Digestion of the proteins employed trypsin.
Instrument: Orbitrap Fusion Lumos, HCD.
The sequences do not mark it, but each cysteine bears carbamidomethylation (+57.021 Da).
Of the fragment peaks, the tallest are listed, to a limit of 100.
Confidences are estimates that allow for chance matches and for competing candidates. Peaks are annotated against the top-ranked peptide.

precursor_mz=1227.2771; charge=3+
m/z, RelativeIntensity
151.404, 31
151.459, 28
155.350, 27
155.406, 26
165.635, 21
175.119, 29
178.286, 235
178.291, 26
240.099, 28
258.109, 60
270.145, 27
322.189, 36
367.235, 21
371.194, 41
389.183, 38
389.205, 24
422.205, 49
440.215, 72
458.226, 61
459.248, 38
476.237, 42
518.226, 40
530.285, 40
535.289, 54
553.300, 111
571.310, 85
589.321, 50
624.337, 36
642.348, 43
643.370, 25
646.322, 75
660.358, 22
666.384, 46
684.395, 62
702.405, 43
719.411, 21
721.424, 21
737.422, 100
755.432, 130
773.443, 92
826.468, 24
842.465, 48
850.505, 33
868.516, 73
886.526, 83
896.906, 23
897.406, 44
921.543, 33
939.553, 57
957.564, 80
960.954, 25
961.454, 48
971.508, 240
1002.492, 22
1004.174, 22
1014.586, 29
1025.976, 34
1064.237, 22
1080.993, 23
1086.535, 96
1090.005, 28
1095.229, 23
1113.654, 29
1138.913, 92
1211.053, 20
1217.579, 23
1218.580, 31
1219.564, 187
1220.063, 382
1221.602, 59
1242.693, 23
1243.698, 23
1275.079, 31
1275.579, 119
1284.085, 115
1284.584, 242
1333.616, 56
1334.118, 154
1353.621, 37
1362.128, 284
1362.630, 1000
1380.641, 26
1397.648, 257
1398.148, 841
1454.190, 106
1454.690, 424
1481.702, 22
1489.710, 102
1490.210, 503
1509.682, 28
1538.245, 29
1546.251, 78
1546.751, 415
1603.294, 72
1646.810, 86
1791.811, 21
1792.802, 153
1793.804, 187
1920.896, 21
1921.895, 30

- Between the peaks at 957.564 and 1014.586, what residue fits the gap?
  The residue matching the gap of 57.022 is glycine (G), residue mass 57.021.

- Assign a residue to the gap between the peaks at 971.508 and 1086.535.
  They sit 115.027 apart, and that matches asparagine (N) with deamidation (residue mass 115.027).

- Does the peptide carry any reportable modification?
  Yes, the following: deamidation on N25.

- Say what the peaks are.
  y1 +R 175.12
y2 +F 322.19
y3 +H 459.25
y4 +A 530.29
y5 +L 643.37
y7 +AQ 842.47
y8 +E 971.51
y9 +N[+0.9840] 1086.54
y10 +M 1217.58
y11 +Y 1380.64
y12 +E 1509.68
y15 +PGE 1792.80
y15++ 896.91
y16 +K 1920.90
y16++ 960.95
y20++ 1219.56
y21++ +E 1284.09
y22++ +V 1333.62
y23++ +G 1362.13
y24++ +A 1397.65
y25++ +I 1454.19
y26++ +A 1489.71
y27++ +L 1546.25
b4 389.21
b5 +S 476.24
b6 +I 589.32
b7 +L 702.41
b8 +A 773.44
b9 +I 886.53
b10 +A 957.56
b11 +G 1014.59
b12 +V 1113.65
b13 +E 1242.69
y11-H2O 1362.63
y18-NH3++ 1080.99
y20-NH3++ 1211.05
y21-H2O++ 1275.08
y21-NH3++ 1275.58
y23-NH3++ 1353.62
b3-H2O 258.11
b4-H2O 371.19
b5-H2O 458.23
b6-H2O 571.31
b7-H2O 684.40
b8-H2O 755.43
b9-H2O 868.52
b10-H2O 939.55
prec-NH3+++ 1221.60
internal PYQ 389.18
internal EPYQ 518.23
internal PYQEK 646.32
y15++ iso1 897.41
y16++ iso1 961.45
y10 iso1 1218.58
y20++ iso1 1220.06
b13 iso1 1243.70
y21++ iso1 1284.58
y22++ iso1 1334.12
y15 iso1 1793.80
y16 iso1 1921.90

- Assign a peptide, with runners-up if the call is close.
  TSSLSILAIAGVEPYQEKPGEEYMN[+0.9840]EAQLAHFR
Confidence in the match: 99%
Could also be: none